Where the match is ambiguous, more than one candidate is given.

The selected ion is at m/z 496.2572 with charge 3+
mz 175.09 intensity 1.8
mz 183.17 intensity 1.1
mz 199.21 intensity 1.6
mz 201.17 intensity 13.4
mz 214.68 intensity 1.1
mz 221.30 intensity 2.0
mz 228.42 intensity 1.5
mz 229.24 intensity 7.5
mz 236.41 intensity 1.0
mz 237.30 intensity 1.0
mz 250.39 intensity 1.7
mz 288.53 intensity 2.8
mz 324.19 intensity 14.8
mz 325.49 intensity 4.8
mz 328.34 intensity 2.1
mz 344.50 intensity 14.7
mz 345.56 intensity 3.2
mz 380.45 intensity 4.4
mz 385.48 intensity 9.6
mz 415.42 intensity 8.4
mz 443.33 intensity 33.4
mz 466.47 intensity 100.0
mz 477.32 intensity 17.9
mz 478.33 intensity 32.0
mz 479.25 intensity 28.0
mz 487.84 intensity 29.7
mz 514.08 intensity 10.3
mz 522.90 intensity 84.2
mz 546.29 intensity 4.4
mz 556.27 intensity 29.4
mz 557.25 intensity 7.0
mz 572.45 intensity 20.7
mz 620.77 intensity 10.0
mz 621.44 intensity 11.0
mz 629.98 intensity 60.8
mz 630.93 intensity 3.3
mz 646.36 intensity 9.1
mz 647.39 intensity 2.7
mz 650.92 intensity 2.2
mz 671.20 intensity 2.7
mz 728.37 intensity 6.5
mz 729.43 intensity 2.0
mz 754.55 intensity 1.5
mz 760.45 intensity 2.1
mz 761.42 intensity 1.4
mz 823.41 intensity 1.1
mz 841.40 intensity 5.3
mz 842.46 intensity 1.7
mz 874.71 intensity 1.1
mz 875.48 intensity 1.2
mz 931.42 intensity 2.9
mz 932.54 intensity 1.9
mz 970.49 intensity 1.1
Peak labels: [(201.17, "a2"), (229.24, "b2"), (380.45, "y6²⁺"), (385.48, "y3"), (415.42, "a4"), (443.33, "b4"), (466.47, "y8²⁺"), (522.90, "y9²⁺"), (556.27, "b5"), (557.25, "b5 13C"), (572.45, "y10²⁺"), (629.98, "y11²⁺"), (646.36, "y5"), (647.39, "y5 13C"), (671.20, "b6"), (728.37, "b7"), (729.43, "b7 13C"), (841.40, "b8"), (842.46, "b8 13C"), (931.42, "y8"), (932.54, "y8 13C")]
Peptide candidates:
  DLDVLN[Deamidated]GLM[Oxidation]NPIR, probability 98%
PTMs: deamidation on N6 and oxidation on M9 | Molecular formula: C63H107N17O22S | Theoretical neutral mass: 1485.7497 Da | Error: +0.0 ppm | Share of listed intensity explained: 66% | Bond coverage: 8 of 12 | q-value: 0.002 | From protein: NADH dehydrogenase subunit 4 (ndhD3, P73394) | Residues: 354-366 | Neutral mass: 1485.750 Da | Order taken from the database: D1-L2, M9-N10, P11-R13

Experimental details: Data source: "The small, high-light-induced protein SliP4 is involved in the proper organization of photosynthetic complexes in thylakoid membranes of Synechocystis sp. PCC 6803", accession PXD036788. Origin (species): Synechocystis sp. PCC 6803. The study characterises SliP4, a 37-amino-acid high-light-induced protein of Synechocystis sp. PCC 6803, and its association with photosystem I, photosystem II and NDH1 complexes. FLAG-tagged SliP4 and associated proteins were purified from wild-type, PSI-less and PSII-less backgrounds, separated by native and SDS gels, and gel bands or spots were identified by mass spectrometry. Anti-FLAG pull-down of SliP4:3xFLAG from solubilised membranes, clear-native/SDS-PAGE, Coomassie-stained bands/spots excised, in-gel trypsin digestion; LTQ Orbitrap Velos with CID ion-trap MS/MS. Digestion enzyme: trypsin. Spectra were acquired on LTQ Orbitrap Velos. Low-resolution MS/MS; allow 0.5 m/z on fragment masses.